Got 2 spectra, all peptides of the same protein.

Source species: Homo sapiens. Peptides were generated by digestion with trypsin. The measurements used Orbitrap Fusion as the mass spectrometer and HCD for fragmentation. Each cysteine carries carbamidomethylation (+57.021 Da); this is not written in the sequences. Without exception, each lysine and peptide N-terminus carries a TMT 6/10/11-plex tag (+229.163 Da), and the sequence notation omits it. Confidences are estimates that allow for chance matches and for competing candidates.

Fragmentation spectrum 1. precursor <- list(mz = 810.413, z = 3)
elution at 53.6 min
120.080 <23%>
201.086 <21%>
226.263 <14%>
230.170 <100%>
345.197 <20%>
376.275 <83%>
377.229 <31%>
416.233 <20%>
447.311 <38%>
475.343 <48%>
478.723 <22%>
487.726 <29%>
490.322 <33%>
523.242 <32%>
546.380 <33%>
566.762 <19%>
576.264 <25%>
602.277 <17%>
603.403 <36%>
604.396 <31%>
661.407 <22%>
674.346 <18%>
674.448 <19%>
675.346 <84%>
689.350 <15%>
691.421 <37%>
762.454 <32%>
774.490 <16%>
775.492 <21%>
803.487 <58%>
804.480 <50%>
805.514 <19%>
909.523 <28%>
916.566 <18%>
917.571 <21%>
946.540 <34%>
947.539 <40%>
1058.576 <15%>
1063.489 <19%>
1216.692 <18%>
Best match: AN[+0.9840]CIDSTASAEAVFASEVK, probability 98%
Peak annotations:
m/z 376.275: y1
m/z 475.343: y2
m/z 691.421: y4
m/z 762.454: y5
m/z 909.523: y6
m/z 416.233: b2
m/z 576.264: b3
m/z 689.350: b4
m/z 1063.489: b8
m/z 120.080: F immonium
m/z 230.170: tag ion

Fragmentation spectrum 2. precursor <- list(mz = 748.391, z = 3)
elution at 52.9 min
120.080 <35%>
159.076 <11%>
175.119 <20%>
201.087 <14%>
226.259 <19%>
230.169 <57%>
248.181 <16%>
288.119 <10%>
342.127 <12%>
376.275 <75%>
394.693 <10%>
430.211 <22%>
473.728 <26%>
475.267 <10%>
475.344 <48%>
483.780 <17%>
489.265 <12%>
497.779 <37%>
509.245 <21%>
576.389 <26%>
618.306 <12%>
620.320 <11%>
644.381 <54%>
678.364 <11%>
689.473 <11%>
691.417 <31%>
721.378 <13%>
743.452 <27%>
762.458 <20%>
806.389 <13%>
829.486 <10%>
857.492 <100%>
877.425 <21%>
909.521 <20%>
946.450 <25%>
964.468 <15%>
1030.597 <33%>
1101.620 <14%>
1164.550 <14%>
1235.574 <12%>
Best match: CIDSTASAEAVFASEVK, probability 99%
Peak annotations:
m/z 376.275: y1
m/z 475.344: y2
m/z 691.417: y4
m/z 762.458: y5
m/z 909.521: y6
m/z 618.306: b3
m/z 806.389: b5
m/z 877.425: b6
m/z 1235.574: b10
m/z 946.450: b7-18
m/z 288.119: internal-SAE
m/z 120.080: F immonium
m/z 230.169: tag ion

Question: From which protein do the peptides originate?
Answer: rRNA 2'-O-methyltransferase fibrillarin (FBL, P22087).

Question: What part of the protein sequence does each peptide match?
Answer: ANCIDSTASAEAVFASEVK (266-284), CIDSTASAEAVFASEVK (268-284).

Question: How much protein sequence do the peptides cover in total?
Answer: 19 of its 321 residues (6%).